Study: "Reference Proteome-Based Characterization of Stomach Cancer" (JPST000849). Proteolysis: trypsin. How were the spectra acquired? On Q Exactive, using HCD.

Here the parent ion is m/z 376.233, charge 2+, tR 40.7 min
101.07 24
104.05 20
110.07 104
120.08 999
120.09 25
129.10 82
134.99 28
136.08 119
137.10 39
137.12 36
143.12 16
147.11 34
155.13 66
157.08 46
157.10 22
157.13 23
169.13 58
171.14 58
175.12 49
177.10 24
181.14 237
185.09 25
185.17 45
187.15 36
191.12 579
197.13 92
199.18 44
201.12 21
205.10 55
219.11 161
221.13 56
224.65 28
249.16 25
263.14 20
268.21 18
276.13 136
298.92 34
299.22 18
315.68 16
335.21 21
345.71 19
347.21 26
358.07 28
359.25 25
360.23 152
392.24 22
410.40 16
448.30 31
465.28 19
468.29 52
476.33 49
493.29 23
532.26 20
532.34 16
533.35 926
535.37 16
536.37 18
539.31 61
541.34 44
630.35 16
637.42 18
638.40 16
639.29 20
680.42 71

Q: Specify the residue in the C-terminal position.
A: Residue: arginine (R).

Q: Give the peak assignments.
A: 120.08: imm F, 533.35: y5, 191.12: a2, 181.14: y1, 219.11: b2, 360.23: y3-NH3, 276.13: b3, 197.13: int. VP, 129.10: int. GV-CO, 680.42: y6, 169.13: int. VP-CO, 205.10: int. FG, 476.33: y4, 359.25: y3-H2O, 177.10: int. FG-CO, 157.10: int. GV

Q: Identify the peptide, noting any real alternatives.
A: {"AFGVPVR[Label:13C(6)]": "90%"}

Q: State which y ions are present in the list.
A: y1, y4, y5 and y6.

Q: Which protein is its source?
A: Cyclin-dependent kinase 2 (CDK2, P24941), residues 151 to 157.

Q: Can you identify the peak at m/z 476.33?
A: m/z 476.33: y4, the last 4 residues (VPVR), charge 1+.

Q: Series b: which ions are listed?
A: b2 and b3.